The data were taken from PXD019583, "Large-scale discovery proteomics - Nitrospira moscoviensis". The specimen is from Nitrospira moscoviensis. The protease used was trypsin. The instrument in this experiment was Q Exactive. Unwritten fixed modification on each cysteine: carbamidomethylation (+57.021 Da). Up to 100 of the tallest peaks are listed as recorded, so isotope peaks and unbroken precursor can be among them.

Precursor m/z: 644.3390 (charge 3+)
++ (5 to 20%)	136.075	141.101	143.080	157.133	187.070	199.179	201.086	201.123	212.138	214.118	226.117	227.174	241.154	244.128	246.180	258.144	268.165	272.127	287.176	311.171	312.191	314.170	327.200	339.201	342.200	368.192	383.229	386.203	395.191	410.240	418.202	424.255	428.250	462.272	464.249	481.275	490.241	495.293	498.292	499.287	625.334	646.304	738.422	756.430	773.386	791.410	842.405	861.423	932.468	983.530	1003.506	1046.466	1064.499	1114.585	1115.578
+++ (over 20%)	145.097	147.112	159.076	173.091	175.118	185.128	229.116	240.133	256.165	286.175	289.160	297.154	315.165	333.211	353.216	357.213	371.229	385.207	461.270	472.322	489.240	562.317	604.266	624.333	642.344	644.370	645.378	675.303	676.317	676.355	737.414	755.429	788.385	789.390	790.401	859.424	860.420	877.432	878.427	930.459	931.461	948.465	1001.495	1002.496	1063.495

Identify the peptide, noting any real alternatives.
EKLAAELLDASNNTGASVK (confidence 0.99)

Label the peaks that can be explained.
y1 (147.112), b2-18 (240.133), y2 (246.180), internal LAA (256.165), b2 (258.144), internal AEL (314.170), internal GASV (315.165), y3 (333.211), internal LLD (342.200), b3-18 (353.216), b3 (371.229), internal LAAE (385.207), b4-18 (424.255), y5 (461.270), y5 13C (462.272), b5-18 (495.293), y6 (562.317), b6-18 (624.333), b6-18 13C (625.334), b6 (642.344), y7 (676.355), b7-18 (737.414), b7-18 13C (738.422), b7 (755.429), b7 13C (756.430), y8 (790.401), y8 13C (791.410), y9-18 (859.424), y9-18 13C (860.420), y9-18 13C2 (861.423), y9 (877.432), y10-18 (930.459), y10-18 13C (931.461), y10-18 13C2 (932.468), y10 (948.465), b9 (983.530), y11-17 (1046.466), y11 (1063.495), y11 13C (1064.499)
Probable second peptide in the scan: TAIAAALADAENR [z=2] - b2 (173.091), y1 (175.118), b3 (286.175), y2 (289.160), b4 (357.213), y3 (418.202), b5 (428.250), y4 (489.240), b6 (499.287), y5 (604.266), y6 (675.303), y7 (788.385), y10 (1001.495), y11 (1114.585)